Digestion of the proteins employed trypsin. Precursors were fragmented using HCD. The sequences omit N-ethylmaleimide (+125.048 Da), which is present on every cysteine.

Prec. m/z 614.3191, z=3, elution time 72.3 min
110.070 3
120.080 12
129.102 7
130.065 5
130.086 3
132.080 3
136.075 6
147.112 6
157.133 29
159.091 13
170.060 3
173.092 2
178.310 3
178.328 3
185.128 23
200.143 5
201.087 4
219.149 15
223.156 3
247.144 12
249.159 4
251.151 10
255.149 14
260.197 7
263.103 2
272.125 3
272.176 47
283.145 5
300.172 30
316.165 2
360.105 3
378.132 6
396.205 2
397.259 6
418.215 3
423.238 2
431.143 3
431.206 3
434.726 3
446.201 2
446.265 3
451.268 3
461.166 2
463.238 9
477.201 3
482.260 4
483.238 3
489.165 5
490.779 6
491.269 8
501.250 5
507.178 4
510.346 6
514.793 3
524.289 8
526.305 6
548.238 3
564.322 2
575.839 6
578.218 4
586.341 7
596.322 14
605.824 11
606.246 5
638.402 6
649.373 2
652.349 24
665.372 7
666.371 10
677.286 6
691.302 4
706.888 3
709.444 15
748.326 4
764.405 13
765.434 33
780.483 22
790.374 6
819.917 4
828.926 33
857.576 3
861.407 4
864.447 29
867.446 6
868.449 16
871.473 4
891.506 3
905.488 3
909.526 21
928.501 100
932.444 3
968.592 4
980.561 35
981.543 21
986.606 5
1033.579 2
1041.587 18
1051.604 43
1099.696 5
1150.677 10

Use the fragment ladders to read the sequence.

Since the precursor at m/z 614.3191 has charge 3+, its neutral mass is 1839.935 Da.

y series | from C-terminus | start H2O + H+ (19.018):
y1 147.112: +128.094 = K
y2 260.197: +113.085 = L/I
y3 397.259: +137.062 = H
y4 510.346: +113.087 = L/I
y5 638.402: +128.056 = Q
y6 709.444: +71.042 = A
y7 780.483: +71.039 = A
y8 909.526: +129.043 = E
y9 980.561: +71.035 = A
y10 1051.604: +71.043 = A
y11 1150.677: +99.073 = V
Gap between the last y ion and the whole peptide (MH+): 690.27 = a gap that this step does not resolve

With a proton (1.007) as the starting point, the b ladder from the N-terminus reads:
b2 185.128: +184.121 = a gap consistent with A + L/I
b? 691.302: +506.174 = a gap that this step does not resolve
b? 790.374: +99.072 = V
b? 861.407: +71.033 = A
b? 932.444: +71.037 = A

These steps get as far as (184.121 Da)(506.174 Da)VAAEAAQLHLK, leaving the gaps open. I and L are not distinguished.

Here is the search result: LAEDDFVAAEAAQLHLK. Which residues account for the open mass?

184.121 = LA (calculated 184.121)
506.174 = EDDF (calculated 506.165)
Calculated mass 1839.937 Da; observed 1839.935 Da.

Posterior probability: 99%
Peak labels: y1 = 147.112; y2 = 260.197; y3 = 397.259; y4 = 510.346; y5 = 638.402; y6 = 709.444; y7 = 780.483; y8 = 909.526; y9 = 980.561; y9 2+ = 490.779; y10 = 1051.604; y10 2+ = 526.305; y11 = 1150.677; y11 2+ = 575.839; y12 2+ = 649.373; y13 2+ = 706.888; y14 2+ = 764.405; y15 2+ = 828.926; y16 2+ = 864.447; b2 = 185.128; b6 = 691.302; b7 = 790.374; b8 = 861.407; b9 = 932.444; y1-NH3 = 130.086; y8-H2O = 891.506; y8-H2O 2+ = 446.265; y10-H2O = 1033.579; y15-H2O 2+ = 819.917; a2 = 157.133; int. AAE = 272.125; int. DDF = 378.132; int. AEDD = 431.143; int. DDFV = 477.201; int. EDDF = 507.178; immonium H = 110.070; immonium F = 120.080